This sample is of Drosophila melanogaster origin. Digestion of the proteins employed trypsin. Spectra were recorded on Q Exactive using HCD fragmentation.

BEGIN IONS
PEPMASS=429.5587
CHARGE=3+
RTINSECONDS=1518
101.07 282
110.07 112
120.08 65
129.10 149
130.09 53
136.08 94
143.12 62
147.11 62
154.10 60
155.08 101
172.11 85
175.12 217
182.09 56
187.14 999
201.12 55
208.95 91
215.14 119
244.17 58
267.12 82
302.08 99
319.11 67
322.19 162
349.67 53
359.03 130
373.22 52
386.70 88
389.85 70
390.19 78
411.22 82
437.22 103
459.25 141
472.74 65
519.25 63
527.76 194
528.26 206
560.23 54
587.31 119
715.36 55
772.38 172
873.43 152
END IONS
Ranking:
* TLQATGQQHFR - secure
PTMs: none
Intensity explained: 66%
Backbone bonds with an ion: 9 of 10
Protein: Centromere/kinetochore protein zw10 (Zw10, Q9W4X9)
Location: 536-546
Protein's organism: Drosophila melanogaster
Precursor neutral mass: 1285.654 Da
Residues whose order the peaks leave open: T1-L2
Identified fragments: 101.07 Q immonium | 110.07 H immonium | 120.08 F immonium | 175.12 y1 | 187.14 a2 | 215.14 b2 | 322.19 y2 | 349.67 y5-NH3²⁺ | 386.70 y6²⁺ | 437.22 y7²⁺ | 459.25 y3 | 472.74 y8²⁺ | 527.76 y9-H2O²⁺ | 528.26 y9-NH3²⁺ | 587.31 y4 | 715.36 y5 | 772.38 y6 | 873.43 y7